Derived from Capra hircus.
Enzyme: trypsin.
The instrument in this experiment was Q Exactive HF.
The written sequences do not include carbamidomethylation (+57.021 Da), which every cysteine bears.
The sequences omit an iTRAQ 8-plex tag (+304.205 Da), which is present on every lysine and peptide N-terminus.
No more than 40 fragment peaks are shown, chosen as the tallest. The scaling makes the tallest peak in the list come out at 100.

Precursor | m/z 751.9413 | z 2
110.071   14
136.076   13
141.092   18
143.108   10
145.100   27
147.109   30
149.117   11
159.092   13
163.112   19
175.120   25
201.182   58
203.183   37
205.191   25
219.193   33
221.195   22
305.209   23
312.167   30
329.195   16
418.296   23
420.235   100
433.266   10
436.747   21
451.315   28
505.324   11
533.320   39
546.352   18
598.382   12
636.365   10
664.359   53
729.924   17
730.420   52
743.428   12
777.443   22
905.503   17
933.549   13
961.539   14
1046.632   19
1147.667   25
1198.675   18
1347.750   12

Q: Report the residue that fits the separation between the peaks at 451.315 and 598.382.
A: A difference of 147.067 is observed; it matches phenylalanine (F), residue mass 147.068.

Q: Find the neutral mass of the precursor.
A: (m/z − 1.00728) × 2 = 1501.868 Da.

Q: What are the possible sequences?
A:
- DIMIQFK (near certain, 99%)

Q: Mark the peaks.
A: tag ion at 305.209, b1 at 420.235, y1 at 451.315, a2 at 505.324, b2 at 533.320, y2 at 598.382, a3 at 636.365, b3 at 664.359, precursor-NH3^2 at 743.428, b4 at 777.443, b5 at 905.503

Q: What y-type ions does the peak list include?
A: y1 and y2.

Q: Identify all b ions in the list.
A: b1, b2, b3, b4 and b5.

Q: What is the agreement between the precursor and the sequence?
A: The m/z calculates to 751.9467, so the error is -7.1 ppm.